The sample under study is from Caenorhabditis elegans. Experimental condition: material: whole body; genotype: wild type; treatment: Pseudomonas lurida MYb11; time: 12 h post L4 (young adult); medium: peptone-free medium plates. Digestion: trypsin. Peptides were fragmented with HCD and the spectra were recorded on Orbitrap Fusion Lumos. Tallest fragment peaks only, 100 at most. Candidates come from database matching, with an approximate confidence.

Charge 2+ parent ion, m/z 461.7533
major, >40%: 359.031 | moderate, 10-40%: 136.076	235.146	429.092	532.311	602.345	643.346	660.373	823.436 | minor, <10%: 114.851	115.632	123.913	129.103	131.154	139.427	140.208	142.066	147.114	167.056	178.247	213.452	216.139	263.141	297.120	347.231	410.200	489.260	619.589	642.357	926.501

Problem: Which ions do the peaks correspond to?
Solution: {"129.10": "y1-H2O", "136.08": "immonium Y", "147.11": "y1", "216.14": "y2-H2O", "235.15": "a2", "263.14": "b2", "347.23": "y3", "532.31": "y5", "642.36": "y6-H2O", "643.35": "y6-NH3", "660.37": "y6", "823.44": "y7"}

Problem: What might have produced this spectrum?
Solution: VYQGQLSK (0.99)

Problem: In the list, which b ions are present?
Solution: b2.

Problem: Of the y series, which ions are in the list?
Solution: y1, y3, y5, y6 and y7.

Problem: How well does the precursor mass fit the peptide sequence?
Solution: That is an error of +0.1 ppm, since the calculated m/z is 461.7533.

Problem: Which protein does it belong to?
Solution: Elongation factor G, mitochondrial (gfm-1, Q9XV52), residues 370 to 377.